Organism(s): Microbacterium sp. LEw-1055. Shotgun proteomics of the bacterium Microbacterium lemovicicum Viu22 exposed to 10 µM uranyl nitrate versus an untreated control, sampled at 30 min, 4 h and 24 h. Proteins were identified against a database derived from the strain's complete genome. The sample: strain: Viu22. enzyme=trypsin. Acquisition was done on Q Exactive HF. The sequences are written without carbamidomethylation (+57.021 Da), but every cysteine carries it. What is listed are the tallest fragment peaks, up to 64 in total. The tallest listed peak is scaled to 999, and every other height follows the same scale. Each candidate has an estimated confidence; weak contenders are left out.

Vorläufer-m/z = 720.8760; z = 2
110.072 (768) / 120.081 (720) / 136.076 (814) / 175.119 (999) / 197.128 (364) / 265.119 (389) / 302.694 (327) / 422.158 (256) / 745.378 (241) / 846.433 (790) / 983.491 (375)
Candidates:
1. LTATAHTQIEAER	0.80
2. ITATAHTQIEAER	0.10
Fragment assignments (top candidate): {"y1": 175.119, "y6": 745.378, "y7": 846.433, "y8": 983.491, "b2-H2O": 197.128, "Imm-H": 110.072}